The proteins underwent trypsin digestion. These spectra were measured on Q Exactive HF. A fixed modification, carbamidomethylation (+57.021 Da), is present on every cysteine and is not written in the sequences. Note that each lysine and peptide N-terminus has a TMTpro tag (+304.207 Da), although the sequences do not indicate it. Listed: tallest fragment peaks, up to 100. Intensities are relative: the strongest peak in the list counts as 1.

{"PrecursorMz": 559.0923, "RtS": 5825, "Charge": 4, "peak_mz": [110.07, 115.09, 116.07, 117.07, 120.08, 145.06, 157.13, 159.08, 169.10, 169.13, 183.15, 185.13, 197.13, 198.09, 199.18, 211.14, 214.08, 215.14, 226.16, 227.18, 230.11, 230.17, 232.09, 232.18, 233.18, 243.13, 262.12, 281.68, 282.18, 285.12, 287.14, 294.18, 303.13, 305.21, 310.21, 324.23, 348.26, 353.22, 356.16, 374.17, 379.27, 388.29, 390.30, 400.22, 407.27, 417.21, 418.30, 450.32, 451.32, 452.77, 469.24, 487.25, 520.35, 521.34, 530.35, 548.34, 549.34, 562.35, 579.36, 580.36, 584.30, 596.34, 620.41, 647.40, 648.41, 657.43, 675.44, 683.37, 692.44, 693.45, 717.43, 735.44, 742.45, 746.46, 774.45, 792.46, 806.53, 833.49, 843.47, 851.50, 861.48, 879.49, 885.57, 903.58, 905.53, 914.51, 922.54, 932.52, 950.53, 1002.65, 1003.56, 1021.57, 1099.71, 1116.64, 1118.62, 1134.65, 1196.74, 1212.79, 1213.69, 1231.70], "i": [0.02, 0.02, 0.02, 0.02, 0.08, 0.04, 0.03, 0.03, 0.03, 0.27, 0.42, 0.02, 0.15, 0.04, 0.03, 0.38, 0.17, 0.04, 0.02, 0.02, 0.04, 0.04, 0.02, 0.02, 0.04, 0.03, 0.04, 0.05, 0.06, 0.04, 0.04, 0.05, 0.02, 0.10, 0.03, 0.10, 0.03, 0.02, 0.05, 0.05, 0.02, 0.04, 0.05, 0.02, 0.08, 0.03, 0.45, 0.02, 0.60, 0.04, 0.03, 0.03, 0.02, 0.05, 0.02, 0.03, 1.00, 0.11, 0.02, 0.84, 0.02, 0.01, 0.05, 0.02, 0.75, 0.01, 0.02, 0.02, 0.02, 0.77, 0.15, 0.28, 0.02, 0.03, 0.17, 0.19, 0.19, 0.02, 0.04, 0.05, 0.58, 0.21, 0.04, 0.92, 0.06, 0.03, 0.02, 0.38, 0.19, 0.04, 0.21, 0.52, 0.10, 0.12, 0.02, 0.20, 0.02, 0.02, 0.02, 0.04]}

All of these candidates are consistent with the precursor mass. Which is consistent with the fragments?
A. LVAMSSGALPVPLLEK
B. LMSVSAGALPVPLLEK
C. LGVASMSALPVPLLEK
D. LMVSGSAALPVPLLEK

(D)

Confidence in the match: 99%
Labelled peaks: 549.34 is b2, 903.58 is y5, 580.36 is y2, 693.45 is y3, 648.41 is b3, 451.32 is y1, 861.48 is b6-H2O, 1021.57 is b8, 418.30 is b1, 183.15 is int. LP-CO, 211.14 is int. LP, 932.52 is b7-H2O, 735.44 is b4, 169.13 is int. PV-CO, 879.49 is b6, 1003.56 is b8-H2O, 1134.65 is b9, 806.53 is y4, 792.46 is b5, 950.53 is b7, 774.45 is b5-H2O, 214.08 is int. SGS-H2O, 717.43 is b4-H2O, 197.13 is int. PV, 1116.64 is b9-H2O, 562.35 is y2-H2O, 324.23 is int. PLL, 1099.71 is y7, 305.21 is whole tag, 407.27 is int. LPVP, 282.18 is int. ALP, 390.30 is a1, 851.50 is a6, 620.41 is a3, 294.18 is int. PVP, 281.68 is y2-H2O++, 521.34 is a2, 215.14 is int. LE-CO, 1002.65 is y6, 885.57 is y5-H2O, 1231.70 is b10, 230.11 is int. SAA, 287.14 is int. GSAA, 145.06 is int. SG, 310.21 is int. LPV, 159.08 is int. SA, 243.13 is int. LE, 157.13 is int. AL-CO, 199.18 is int. LL-CO, 675.44 is y3-H2O, 922.54 is a7, 520.35 is int. PVPLL, 1213.69 is b10-H2O, 232.09 is int. SGS, 303.13 is int. SGSA, 1212.79 is y8, 353.22 is int. AALP, 117.07 is int. SG-CO, 226.16 is y1++, 185.13 is int. AL, 227.18 is int. LL